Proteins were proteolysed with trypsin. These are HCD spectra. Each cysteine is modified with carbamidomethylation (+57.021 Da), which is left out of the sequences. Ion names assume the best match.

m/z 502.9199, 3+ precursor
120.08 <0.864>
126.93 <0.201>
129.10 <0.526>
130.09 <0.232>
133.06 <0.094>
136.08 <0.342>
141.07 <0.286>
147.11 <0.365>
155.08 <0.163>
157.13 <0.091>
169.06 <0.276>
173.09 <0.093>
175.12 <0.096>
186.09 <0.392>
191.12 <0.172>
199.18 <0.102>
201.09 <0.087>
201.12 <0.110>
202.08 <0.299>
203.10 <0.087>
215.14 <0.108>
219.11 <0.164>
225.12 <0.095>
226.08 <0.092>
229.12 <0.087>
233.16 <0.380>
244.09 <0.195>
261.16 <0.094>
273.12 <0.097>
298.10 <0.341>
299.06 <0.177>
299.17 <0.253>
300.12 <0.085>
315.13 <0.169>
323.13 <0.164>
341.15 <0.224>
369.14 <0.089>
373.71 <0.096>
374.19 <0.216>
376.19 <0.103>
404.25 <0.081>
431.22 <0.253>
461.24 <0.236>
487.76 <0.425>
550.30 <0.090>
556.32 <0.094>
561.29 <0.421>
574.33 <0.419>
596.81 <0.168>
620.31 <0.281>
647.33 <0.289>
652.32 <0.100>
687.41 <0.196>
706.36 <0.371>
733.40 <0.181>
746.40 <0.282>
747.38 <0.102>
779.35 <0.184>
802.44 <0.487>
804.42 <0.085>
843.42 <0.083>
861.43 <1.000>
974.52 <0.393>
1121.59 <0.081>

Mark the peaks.
y1 +K at 147.11 | y3 +KE at 404.25 | y5 +NE at 647.33 | y6 +V at 746.40 | y6++ at 373.71 | y7 +D at 861.43 | y7++ at 431.22 | y8 +L at 974.52 | y8++ at 487.76 | y9 +F at 1121.59 | y9++ at 561.29 | y10++ +A at 596.81 | b2 +AN at 186.09 | b3 +E at 315.13 | y1-H2O at 129.10 | y1-NH3 at 130.09 | y7-H2O at 843.42 | y11-H2O++ at 652.32 | b2-NH3 at 169.06 | b3-NH3 at 298.10 | b4-NH3 at 369.14 | int EA-CO at 173.09 | int AF-CO at 191.12 | int EA at 201.09 | int LD-CO at 201.12 | int AF at 219.11 | int NE-H2O at 226.08 | int LD at 229.12 | int FL-CO at 233.16 | int NE at 244.09 | int FL at 261.16 | int FLD at 376.19 | imm F at 120.08

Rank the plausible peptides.
ANEAFLDVNEKEK - very strong

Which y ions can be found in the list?
y1, y3, y5, y6, y7, y8, y9 and y10.